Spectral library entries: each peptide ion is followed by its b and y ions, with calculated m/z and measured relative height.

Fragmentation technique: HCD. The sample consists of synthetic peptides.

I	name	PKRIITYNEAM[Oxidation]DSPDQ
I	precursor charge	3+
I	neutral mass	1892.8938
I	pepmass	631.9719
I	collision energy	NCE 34
147.076:1.00 [y1]
226.155:0.05 [b2]
262.103:0.50 [y2]
304.716:0.03 [b5²⁺]
355.240:0.04 [b6²⁺]
359.156:0.79 [y3]
382.256:0.12 [b3]
436.771:0.06 [b7²⁺]
446.188:0.05 [y4]
493.793:0.16 [b8²⁺]
495.340:0.08 [b4]
558.314:0.37 [b9²⁺]
593.833:0.49 [b10²⁺]
608.424:0.25 [b5]
667.350:0.15 [b11²⁺]
709.472:0.06 [b6]
724.864:0.14 [b12²⁺]
768.380:0.11 [b13²⁺]
872.535:0.11 [b7]
874.420:0.02 [b15²⁺]
986.578:0.13 [b8]
1115.621:0.18 [b9]
1186.658:0.14 [b10]
1333.693:0.02 [b11]
1448.720:0.01 [b12]
//

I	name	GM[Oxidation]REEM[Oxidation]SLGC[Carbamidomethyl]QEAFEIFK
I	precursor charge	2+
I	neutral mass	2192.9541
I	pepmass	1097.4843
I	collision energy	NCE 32
147.113:0.31 [y1]
294.181:1.00 [y2]
361.165:0.05 [b3]
407.265:0.38 [y3]
490.208:0.05 [b4]
536.308:0.38 [y4]
592.231:0.05 [b10²⁺]
619.250:0.13 [b5]
656.260:0.05 [b11²⁺]
683.376:0.21 [y5]
720.781:0.26 [b12²⁺]
754.413:0.26 [y6]
756.300:0.23 [b13²⁺]
766.286:0.10 [b6]
829.834:0.13 [b14²⁺]
853.318:0.13 [b7]
883.456:0.05 [y7]
894.355:0.13 [b15²⁺]
950.897:0.05 [b16²⁺]
966.402:0.23 [b8]
995.456:0.05 [y16²⁺]
1011.515:0.10 [y8]
1023.423:0.10 [b9]
1171.545:0.03 [y9]
1183.454:0.15 [b10]
1228.567:0.15 [y10]
1311.513:0.05 [b11]
1341.651:0.08 [y11]
1428.683:0.08 [y12]
1440.555:0.13 [b12]
1511.592:0.10 [b13]
1575.718:0.03 [y13]
1658.661:0.03 [b14]
1787.703:0.08 [b15]
1900.787:0.10 [b16]
//

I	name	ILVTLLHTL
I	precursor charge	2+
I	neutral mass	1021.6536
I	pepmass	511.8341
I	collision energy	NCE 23
227.175:0.84 [b2]
233.150:0.03 [y2]
326.244:0.13 [b3]
370.208:0.10 [y3]
398.750:0.08 [y7²⁺]
427.292:0.05 [b4]
446.287:0.03 [b8²⁺]
455.292:0.03 [y8²⁺]
483.293:0.11 [y4]
540.376:0.04 [b5]
596.377:0.10 [y5]
697.424:0.48 [y6]
790.519:0.02 [b7]
796.493:1.00 [y7]
891.566:0.02 [b8]
909.577:0.13 [y8]
//

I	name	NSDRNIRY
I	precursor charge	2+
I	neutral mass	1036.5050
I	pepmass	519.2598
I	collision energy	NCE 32
182.081:0.21 [y1]
202.082:0.13 [b2]
338.182:0.17 [y2]
361.209:1.00 [y5²⁺]
418.722:0.09 [y6²⁺]
428.723:0.64 [b7²⁺]
451.266:0.13 [y3]
462.238:0.08 [y7²⁺]
473.210:0.11 [b4]
565.309:0.28 [y4]
587.253:0.18 [b5]
700.337:0.26 [b6]
//

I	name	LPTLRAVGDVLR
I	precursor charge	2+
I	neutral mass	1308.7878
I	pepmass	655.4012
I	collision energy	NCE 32
175.119:0.66 [y1]
211.144:0.06 [b2]
288.203:0.05 [y2]
312.192:0.06 [b3]
387.271:1.00 [y3]
425.276:0.01 [b4]
443.267:0.03 [y8²⁺]
462.269:0.04 [b9²⁺]
499.809:0.05 [y9²⁺]
502.298:0.02 [y4]
511.803:0.04 [b10²⁺]
550.333:0.03 [y10²⁺]
559.320:0.08 [y5]
568.345:0.02 [b11²⁺]
581.377:0.08 [b5]
598.859:0.10 [y11²⁺]
652.414:0.02 [b6]
658.388:0.07 [y6]
729.425:0.18 [y7]
751.482:0.02 [b7]
808.504:0.02 [b8]
923.531:0.83 [b9]
1022.599:0.15 [b10]
1135.683:0.18 [b11]
//

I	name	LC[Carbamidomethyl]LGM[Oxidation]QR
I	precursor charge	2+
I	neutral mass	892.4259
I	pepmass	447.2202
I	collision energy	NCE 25
175.119:0.02 [y1]
274.122:0.48 [b2]
303.178:0.02 [y2]
310.663:0.02 [y5²⁺]
387.206:0.04 [b3]
390.678:0.33 [y6²⁺]
450.213:0.02 [y3]
507.234:0.47 [y4]
620.318:1.00 [y5]
780.349:0.25 [y6]
//

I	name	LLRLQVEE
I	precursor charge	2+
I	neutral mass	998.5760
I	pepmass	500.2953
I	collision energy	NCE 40
148.060:0.43 [y1]
227.175:0.07 [b2]
383.277:0.26 [b3]
496.361:0.12 [b4]
624.419:1.00 [b5]
723.488:0.22 [b6]
773.415:0.12 [y6]
852.530:0.15 [b7]
886.499:0.08 [y7]
//

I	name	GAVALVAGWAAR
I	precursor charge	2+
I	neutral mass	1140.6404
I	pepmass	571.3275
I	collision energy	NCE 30
175.119:0.08 [y1]
228.134:0.32 [b3]
246.156:0.04 [y2]
299.171:0.27 [b4]
317.193:0.06 [y3]
365.703:0.01 [y7²⁺]
412.255:0.31 [b5]
422.245:0.01 [y8²⁺]
503.272:0.08 [y4]
511.324:0.08 [b6]
560.294:0.51 [y5]
582.361:0.02 [b7]
631.331:1.00 [y6]
730.399:0.97 [y7]
843.484:0.45 [y8]
914.521:0.20 [y9]
//

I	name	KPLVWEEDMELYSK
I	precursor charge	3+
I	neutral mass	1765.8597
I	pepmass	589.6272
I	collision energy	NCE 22
147.113:0.12 [y1]
226.155:0.12 [b2]
234.145:0.41 [y2]
312.697:0.12 [b5²⁺]
339.239:0.12 [b3]
377.218:0.24 [b6²⁺]
385.691:0.24 [y6²⁺]
397.208:0.41 [y3]
438.307:0.76 [b4]
441.740:0.24 [b7²⁺]
443.205:0.12 [y7²⁺]
499.253:0.35 [b8²⁺]
507.726:0.12 [y8²⁺]
510.292:0.65 [y4]
564.773:0.12 [b9²⁺]
624.387:0.59 [b5]
629.295:0.18 [b10²⁺]
639.335:1.00 [y5]
665.287:0.24 [y10²⁺]
685.837:0.06 [b11²⁺]
753.429:0.59 [b6]
770.375:0.53 [y6]
882.472:0.24 [b7]
885.402:0.76 [y7]
997.499:0.41 [b8]
1014.445:0.47 [y8]
1128.539:0.12 [b9]
1143.487:0.06 [y9]
1257.582:0.06 [b10]
//

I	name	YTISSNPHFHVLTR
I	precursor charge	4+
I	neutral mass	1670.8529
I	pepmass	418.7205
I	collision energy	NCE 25
265.118:0.09 [b2]
276.167:0.02 [y2]
336.191:0.03 [y8³⁺]
386.727:0.02 [y6²⁺]
389.251:0.06 [y3]
403.216:0.02 [y10³⁺]
432.227:0.08 [y11³⁺]
455.256:0.08 [y7²⁺]
469.921:0.07 [y12³⁺]
488.319:0.03 [y4]
503.783:0.29 [y8²⁺]
560.804:0.05 [y9²⁺]
604.320:0.25 [y10²⁺]
625.378:0.05 [y5]
647.836:1.00 [y11²⁺]
704.378:0.02 [y12²⁺]
772.446:0.05 [y6]
909.505:0.02 [y7]
1006.558:0.02 [y8]
//

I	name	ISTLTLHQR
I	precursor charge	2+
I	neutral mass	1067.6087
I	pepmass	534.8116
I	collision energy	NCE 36
175.119:0.40 [y1]
201.123:0.16 [b2]
277.164:0.03 [y4²⁺]
302.171:0.03 [b3]
303.178:0.17 [y2]
327.688:0.08 [y5²⁺]
384.230:0.09 [y6²⁺]
434.754:0.03 [y7²⁺]
440.236:0.37 [y3]
478.270:0.14 [y8²⁺]
553.320:0.36 [y4]
654.368:1.00 [y5]
767.452:0.46 [y6]
868.500:0.44 [y7]
955.532:0.59 [y8]
//

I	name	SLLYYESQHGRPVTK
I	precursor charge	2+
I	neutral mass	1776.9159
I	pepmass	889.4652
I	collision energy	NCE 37
147.113:0.06 [y1]
201.123:1.00 [b2]
248.160:0.13 [y2]
314.207:0.75 [b3]
397.735:0.02 [y7²⁺]
444.282:0.16 [y4]
477.271:0.09 [b4]
505.281:0.07 [y9²⁺]
569.802:0.02 [y10²⁺]
600.383:0.03 [y5]
651.333:0.18 [y11²⁺]
657.404:0.36 [y6]
732.865:0.19 [y12²⁺]
789.407:0.13 [y13²⁺]
794.463:0.43 [y7]
922.522:0.14 [y8]
1009.554:0.58 [y9]
1138.596:0.44 [y10]
1301.660:0.51 [y11]
1464.723:0.26 [y12]
1577.807:0.04 [y13]
//